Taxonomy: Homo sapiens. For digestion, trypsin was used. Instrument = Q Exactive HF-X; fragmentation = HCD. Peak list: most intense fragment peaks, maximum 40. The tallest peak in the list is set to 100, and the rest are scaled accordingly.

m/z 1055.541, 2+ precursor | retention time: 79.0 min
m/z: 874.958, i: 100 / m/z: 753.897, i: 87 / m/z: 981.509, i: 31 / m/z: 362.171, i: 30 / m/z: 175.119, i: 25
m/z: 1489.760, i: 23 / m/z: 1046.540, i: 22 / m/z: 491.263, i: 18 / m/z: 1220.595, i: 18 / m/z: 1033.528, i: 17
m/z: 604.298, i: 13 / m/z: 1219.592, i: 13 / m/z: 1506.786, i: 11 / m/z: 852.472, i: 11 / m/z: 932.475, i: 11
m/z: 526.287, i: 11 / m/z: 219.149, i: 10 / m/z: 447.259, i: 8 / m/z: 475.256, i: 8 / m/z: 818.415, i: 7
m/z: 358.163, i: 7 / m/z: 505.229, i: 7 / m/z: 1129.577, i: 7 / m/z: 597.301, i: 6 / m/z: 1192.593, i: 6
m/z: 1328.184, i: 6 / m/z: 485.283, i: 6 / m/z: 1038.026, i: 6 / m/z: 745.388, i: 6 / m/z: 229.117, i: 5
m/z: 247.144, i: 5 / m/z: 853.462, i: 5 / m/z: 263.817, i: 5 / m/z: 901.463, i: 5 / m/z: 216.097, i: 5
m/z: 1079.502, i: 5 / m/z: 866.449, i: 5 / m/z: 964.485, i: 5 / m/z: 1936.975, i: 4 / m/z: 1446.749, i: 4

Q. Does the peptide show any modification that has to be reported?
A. The answer is no.

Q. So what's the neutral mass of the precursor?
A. That works out to 2109.067 Da: (m/z − 1.00728) × 2.

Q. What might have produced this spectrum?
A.
1. FVDLEPTVIDEVRTGTYR [0.99]

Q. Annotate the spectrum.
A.
175.119 → y1
219.149 → a2
229.117 → int(DL)
247.144 → b2
358.163 → int(DLE)
362.171 → b3
447.259 → a4
475.256 → b4
526.287 → int(PTVID)
597.301 → y5
604.298 → b5
745.388 → y13-NH3++
753.897 → y13++
818.415 → y14++
852.472 → y7
866.449 → y15-NH3++
874.958 → y15++
901.463 → b8
932.475 → y16++
964.485 → y8-NH3
981.509 → y8
1046.540 → precursor-H2O++
1079.502 → y9-NH3
1129.577 → b10
1192.593 → y10-NH3
1489.760 → y13-NH3
1506.786 → y13

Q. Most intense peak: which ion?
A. The peak at m/z 874.958 belongs to y15++, i.e. the last 15 residues (LEPTVIDEVRTGTYR), charge 2+.

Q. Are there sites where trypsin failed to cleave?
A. After R13; 1 in total.

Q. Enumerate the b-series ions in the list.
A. b2, b3, b4, b5, b8 and b10.